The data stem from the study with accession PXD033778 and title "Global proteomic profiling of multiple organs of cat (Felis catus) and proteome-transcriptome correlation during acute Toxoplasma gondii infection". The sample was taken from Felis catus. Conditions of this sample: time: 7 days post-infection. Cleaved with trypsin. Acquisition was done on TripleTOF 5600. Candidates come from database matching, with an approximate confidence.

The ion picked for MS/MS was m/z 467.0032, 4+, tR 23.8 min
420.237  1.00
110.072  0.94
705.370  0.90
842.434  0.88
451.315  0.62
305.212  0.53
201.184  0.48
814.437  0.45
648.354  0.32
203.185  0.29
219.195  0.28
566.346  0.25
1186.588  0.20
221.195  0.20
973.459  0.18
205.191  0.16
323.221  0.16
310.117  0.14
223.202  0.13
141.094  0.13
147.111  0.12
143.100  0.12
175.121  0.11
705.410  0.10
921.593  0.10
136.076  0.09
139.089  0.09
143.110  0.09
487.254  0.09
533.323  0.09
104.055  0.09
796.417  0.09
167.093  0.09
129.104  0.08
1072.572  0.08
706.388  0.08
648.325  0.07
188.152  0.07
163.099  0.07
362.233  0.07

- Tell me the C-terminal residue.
  Lysine, i.e. K.

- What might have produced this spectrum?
  (itraq8)-DIDGHMVNLDK(itraq8)
Probability correct: 99%

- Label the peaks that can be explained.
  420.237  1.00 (b1)
110.072  0.94 (H immonium)
705.370  0.90 (b4)
842.434  0.88 (b5)
451.315  0.62 (y1)
305.212  0.53 (intact tag)
201.184  0.48 (none)
814.437  0.45 (a5)
648.354  0.32 (b3)
203.185  0.29 (none)
219.195  0.28 (none)
566.346  0.25 (y2)
1186.588  0.20 (b8)
221.195  0.20 (none)
973.459  0.18 (b6)
205.191  0.16 (none)
323.221  0.16 (none)
310.117  0.14 (internal DGH)
223.202  0.13 (none)
141.094  0.13 (none)
147.111  0.12 (none)
143.100  0.12 (none)
175.121  0.11 (none)
705.410  0.10 (none)
921.593  0.10 (none)
136.076  0.09 (none)
139.089  0.09 (none)
143.110  0.09 (none)
487.254  0.09 (none)
533.323  0.09 (b2)
104.055  0.09 (M immonium)
796.417  0.09 (none)
167.093  0.09 (none)
129.104  0.08 (none)
1072.572  0.08 (none)
706.388  0.08 (none)
648.325  0.07 (none)
188.152  0.07 (none)
163.099  0.07 (none)
362.233  0.07 (none)

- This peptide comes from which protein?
  Glutathione peroxidase (GPX4, A0A5Q5AQR1), residues 6 to 16.

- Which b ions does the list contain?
  b1, b2, b3, b4, b5, b6 and b8.

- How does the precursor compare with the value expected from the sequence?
  m/z (calc) = 467.0066; error = -7.3 ppm.

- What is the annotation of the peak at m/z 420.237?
  For m/z 420.237, the assignment is b1: the first residue (D), charge 1+.